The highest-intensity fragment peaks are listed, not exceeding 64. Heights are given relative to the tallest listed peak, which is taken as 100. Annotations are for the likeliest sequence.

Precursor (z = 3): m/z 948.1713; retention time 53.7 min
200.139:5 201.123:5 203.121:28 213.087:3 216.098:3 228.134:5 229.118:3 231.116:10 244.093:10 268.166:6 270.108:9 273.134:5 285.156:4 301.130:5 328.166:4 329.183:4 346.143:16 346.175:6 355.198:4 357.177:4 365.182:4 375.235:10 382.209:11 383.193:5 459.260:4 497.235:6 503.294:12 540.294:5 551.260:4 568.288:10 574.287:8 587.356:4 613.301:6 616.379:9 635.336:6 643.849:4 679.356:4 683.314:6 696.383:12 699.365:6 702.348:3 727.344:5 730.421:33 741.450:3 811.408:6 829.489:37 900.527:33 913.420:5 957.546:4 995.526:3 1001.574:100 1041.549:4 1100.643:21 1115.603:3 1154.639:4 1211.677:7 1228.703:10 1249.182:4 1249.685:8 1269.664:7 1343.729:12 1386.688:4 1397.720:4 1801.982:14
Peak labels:
internal LN-28	200.139
internal VT	201.123
a2	203.121
internal DP	213.087
internal QS	216.098
internal LN	228.134
internal ID	229.118
b2	231.116
internal DQ	244.093
internal PGL	268.166
internal DPG	270.108
internal NW-28	273.134
internal GLN	285.156
internal NW	301.130
internal PTF-18	328.166
internal QVT	329.183
b3	346.143
internal PTF	346.175
internal IDQ	357.177
y3	375.235
internal PGLN	382.209
internal DPGL	383.193
internal PTFI	459.260
y4	503.294
internal PGLNW	568.288
internal PTFID	574.287
b6	613.301
y5	616.379
internal PGLNWK	696.383
internal PTFIDQ	702.348
b7	727.344
y6	730.421
y7	829.489
y8	900.527
b8	913.420
y9	1001.574
y10	1100.643
y19^2+	1115.603
y11-17	1211.677
y11	1228.703
y22^2+	1249.182
y22^2+ iso1	1249.685
y12	1343.729
b12	1386.688
y16	1801.982
Proposed peptide: MVDPGLNWKPTFIDQVTAVNIQSIR, probability 99%
Mods: none; Mass error: +2.6 ppm; Matched intensity: 86%; Cleavages seen: 17 of 24; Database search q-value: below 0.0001; Protein's organism: Aliivibrio salmonicida; Neutral mass: 2841.492 Da; Residues the ladder does not order: M1-V2, P4-L6, P10-F12, S23-R25

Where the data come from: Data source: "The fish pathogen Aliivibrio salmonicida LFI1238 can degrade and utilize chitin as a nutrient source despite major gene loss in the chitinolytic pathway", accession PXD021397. The sample originates from Aliivibrio salmonicida LFI1238. The protease used was trypsin. Instrument and fragmentation method: Q Exactive, HCD.